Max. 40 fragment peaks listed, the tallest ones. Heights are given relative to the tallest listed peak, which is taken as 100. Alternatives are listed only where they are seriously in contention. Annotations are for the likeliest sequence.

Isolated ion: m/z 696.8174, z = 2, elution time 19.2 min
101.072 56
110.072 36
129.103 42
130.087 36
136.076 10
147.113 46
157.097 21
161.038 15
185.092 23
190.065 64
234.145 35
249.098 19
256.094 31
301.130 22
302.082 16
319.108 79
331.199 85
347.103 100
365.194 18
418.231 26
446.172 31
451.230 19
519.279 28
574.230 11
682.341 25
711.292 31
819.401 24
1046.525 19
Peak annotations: 147.113 -> y1+, 234.145 -> y2+, 331.199 -> y3+, 418.231 -> y4+, 519.279 -> y5+, 682.341 -> y6+, 819.401 -> y7+, 1046.525 -> y9+, 347.103 -> b2+, 446.172 -> b3+, 574.230 -> b4+, 711.292 -> b5+, 129.103 -> y1-H2O+, 130.087 -> y1-NH3+, 190.065 -> a1+, 319.108 -> a2+, 157.097 -> internal SP-CO, 185.092 -> internal SP, 301.130 -> internal HY, 365.194 -> internal VQH, 101.072 -> Q immonium, 110.072 -> H immonium, 136.076 -> Y immonium
Top hit: (cam)-C(cam)EVQHYTSPSK
Reliability: leaning
Lower-ranked matches: C(cam)E(cam)VQHYTSPSK (doubtful)
The doubt is over which residue is modified.

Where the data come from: The origin of the sample is Equus caballus. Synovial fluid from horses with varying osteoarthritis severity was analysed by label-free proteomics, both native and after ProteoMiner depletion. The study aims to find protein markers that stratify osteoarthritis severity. The sample: material: synovial fluid; extract: native (no depletion). Protein digestion was performed with trypsin. Measured on Q Exactive.